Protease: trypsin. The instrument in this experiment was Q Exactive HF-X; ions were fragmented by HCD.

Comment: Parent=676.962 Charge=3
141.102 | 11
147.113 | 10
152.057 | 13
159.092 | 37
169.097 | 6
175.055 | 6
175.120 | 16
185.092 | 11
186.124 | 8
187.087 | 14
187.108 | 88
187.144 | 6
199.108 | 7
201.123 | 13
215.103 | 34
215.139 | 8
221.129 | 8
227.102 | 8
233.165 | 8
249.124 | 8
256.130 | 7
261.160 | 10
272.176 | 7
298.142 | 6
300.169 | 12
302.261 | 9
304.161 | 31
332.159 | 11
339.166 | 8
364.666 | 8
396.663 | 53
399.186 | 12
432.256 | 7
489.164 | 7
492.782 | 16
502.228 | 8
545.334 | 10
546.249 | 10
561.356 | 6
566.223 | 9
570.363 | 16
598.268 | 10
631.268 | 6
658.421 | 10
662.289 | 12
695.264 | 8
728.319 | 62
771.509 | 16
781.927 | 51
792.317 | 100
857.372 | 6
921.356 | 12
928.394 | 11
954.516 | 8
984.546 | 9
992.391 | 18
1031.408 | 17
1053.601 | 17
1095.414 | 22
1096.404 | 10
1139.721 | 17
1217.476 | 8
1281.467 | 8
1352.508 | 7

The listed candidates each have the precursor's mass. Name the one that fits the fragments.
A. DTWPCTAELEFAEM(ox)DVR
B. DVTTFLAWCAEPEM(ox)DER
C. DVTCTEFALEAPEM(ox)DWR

The peptide is DVTTFLAWCAEPEM(ox)DER (B). Matching b and y ions: 1 for A, 13 for B and 3 for C.

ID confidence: firm
Identified fragments: 175.12: y1, 304.16: y2, 566.22: y4, 695.26: y5, 792.32: y6, 396.66: y6^2, 921.36: y7, 992.39: y8, 1095.41: y9, 1281.47: y10, 1352.51: y11, 857.37: y14^2, 215.10: b2, 502.23: y4-CH4SO, 631.27: y5-CH4SO, 728.32: y6-CH4SO, 364.67: y6-CH4SO^2, 928.39: y8-CH4SO, 1031.41: y9-CH4SO, 298.14: b3-H2O, 399.19: b4-H2O, 546.25: b5-H2O, 187.11: a2, 175.06: int. CA, 199.11: int. EP-CO, 201.12: int. VT, 221.13: int. TF-CO, 227.10: int. EP, 233.17: int. FL-CO, 249.12: int. TF, 261.16: int. FL, 489.16: int. PEM(ox)D, 159.09: immonium W